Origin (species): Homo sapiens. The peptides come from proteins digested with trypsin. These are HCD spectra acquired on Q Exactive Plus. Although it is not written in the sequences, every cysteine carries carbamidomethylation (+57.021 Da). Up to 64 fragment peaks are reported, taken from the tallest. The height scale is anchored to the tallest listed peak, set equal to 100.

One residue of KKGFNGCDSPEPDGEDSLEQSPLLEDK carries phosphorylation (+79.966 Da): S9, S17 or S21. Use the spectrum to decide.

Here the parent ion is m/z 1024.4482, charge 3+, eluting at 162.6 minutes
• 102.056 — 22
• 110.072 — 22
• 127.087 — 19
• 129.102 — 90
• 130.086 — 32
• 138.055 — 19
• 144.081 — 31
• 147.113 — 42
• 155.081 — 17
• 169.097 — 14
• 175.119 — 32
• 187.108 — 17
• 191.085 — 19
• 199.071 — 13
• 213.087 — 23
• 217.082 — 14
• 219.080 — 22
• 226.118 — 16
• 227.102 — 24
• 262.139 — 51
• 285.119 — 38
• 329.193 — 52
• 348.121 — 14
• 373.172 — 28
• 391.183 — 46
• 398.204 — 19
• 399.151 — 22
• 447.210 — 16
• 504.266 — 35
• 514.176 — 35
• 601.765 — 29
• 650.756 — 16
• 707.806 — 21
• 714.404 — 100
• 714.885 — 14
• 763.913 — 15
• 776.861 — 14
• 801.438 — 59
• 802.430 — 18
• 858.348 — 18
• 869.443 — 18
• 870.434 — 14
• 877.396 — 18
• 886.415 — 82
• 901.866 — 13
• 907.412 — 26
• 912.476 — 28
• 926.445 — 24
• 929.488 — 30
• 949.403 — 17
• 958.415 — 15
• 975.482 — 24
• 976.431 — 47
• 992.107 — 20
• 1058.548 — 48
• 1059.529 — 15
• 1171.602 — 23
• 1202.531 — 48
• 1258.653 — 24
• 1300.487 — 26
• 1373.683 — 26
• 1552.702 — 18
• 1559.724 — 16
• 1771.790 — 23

The signal assigned to y16(2+) at 886.415, y11 at 1258.653 and y12 at 1373.683 is compatible with S9 and not with S17. Agreement with y7 at 801.438, y16(2+) at 886.415 and y9 at 1058.548 is found for S9 but not for S21. Modification site S9, peptide KKGFNGCDS(ph)PEPDGEDSLEQSPLLEDK.

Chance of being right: 0.99
Explained peaks: {"y1": 147.113, "y2": 262.139, "y3": 391.183, "y4": 504.266, "y6": 714.404, "y7": 801.438, "y8": 929.488, "y9": 1058.548, "y11": 1258.653, "y12": 1373.683, "y16(2+)": 886.415, "b2(2+)": 129.102, "b8": 907.412, "b11(2+)": 650.756, "y1-NH3": 130.086, "y3-H2O": 373.172, "y8-NH3": 912.476, "b9-H3PO4": 976.431, "b11-H3PO4": 1202.531, "b11-H3PO4(2+)": 601.765, "b13-H3PO4(2+)": 707.806, "b16-H3PO4(2+)": 858.348, "b17-H3PO4(2+)": 901.866, "b18-H3PO4(2+)": 958.415, "int(PD)": 213.087, "int(PE)": 227.102, "int(EPDG)": 399.151, "int(PDGED)": 514.176, "Imm-E": 102.056}